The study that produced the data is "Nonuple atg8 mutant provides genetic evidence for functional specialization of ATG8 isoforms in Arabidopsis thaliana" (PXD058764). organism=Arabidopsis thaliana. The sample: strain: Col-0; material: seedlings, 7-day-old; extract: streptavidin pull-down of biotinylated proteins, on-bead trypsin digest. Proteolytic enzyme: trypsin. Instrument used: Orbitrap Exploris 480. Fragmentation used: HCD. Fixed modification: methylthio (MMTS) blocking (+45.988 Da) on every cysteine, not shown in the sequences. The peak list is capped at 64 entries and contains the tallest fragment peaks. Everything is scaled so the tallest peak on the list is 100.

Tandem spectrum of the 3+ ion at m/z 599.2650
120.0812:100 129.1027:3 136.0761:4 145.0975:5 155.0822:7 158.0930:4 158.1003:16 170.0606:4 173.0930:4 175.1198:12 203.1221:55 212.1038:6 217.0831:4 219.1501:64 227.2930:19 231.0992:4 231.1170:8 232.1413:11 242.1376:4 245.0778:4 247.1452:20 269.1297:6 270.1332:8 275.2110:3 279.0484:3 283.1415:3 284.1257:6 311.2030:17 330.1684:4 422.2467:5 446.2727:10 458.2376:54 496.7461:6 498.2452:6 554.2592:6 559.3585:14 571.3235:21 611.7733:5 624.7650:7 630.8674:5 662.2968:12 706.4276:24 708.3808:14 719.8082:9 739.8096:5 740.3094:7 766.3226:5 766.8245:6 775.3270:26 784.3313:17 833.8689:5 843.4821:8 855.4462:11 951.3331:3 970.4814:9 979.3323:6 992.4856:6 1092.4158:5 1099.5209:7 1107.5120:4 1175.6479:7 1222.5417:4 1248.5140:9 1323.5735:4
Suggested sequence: FVATECEDFHLPEGR
How sure: confident
Other candidates: -
Modifications: only the fixed ones
Molecular formula: C78H114N20O25S2
Calculated mass: 1794.7705 Da
Mass error: +1.5 ppm
Matched intensity: 56%
Bond coverage: 11 of 14
From protein: Hexokinase-1 (HXK1, Q42525)
Location: 154-168
Organism: Arabidopsis thaliana
Observed mass: 1794.773 Da
Stretches of unproven order: F1-V2, T4-E5, P12-E13
Ion assignments:
ion	m/z
immonium F	120.0812
int AT-CO	145.0975
int AT-H2O	155.0822
y1-NH3+	158.0930
int AT	173.0930
y1+	175.1198
int ED-CO	217.0831
a2+	219.1501
int TE	231.0992
y2+	232.1413
int ED	245.0778
b2+	247.1452
int EC	279.0484
int PEG	284.1257
y4+	458.2376
y5+	571.3235
y10++	624.7650
y6+	708.3808
y12++	739.8096
y12++ iso1	740.3094
y13-H2O++	766.3226
y13-H2O++ iso1	766.8245
y13++	775.3270
y7+	855.4462
y8+	970.4814
y9+	1099.5209
y10+	1248.5140